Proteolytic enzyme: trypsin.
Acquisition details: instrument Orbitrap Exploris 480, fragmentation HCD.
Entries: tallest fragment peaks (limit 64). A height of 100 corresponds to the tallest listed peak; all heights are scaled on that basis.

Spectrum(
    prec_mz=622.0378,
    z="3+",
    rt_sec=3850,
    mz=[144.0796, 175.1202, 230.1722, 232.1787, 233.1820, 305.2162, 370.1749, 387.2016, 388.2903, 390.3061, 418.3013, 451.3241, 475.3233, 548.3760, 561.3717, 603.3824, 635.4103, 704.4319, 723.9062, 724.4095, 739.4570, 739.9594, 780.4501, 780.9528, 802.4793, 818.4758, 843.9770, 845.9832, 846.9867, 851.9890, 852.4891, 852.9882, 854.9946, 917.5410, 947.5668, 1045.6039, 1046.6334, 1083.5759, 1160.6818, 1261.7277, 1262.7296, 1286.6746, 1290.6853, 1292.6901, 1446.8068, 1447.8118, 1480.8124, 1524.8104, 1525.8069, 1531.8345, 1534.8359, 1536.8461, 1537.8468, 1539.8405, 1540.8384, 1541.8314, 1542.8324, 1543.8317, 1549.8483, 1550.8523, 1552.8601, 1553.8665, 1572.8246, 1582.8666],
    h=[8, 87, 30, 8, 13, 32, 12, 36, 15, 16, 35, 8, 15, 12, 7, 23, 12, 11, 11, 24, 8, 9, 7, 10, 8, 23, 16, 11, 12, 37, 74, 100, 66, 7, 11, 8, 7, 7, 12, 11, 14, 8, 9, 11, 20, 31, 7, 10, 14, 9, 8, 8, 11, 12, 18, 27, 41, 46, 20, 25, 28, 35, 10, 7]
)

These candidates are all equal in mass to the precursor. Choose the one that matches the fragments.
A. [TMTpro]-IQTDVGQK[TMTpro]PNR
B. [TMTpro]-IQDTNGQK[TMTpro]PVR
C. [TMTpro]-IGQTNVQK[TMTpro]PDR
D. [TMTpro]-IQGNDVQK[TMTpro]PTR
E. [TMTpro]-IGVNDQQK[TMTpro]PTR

Answer: C
Totals of matched b and y ions: 5 for A, 4 for B, 16 for C, 6 for D and 6 for E.

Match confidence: near certain, 99%
Marked peaks:
175.1202 y1
305.2162 intact tag
370.1749 y3-NH3
387.2016 y3
390.3061 a1
418.3013 b1
475.3233 b2
603.3824 b3
704.4319 b4
723.9062 y10++
739.4570 b8++
739.9594 b8++ isotope
802.4793 y4-NH3
818.4758 b5
917.5410 b6
947.5668 y5
1045.6039 b7
1046.6334 y6
1160.6818 y7
1261.7277 y8
1262.7296 y8 isotope
1446.8068 y10
1447.8118 y10 isotope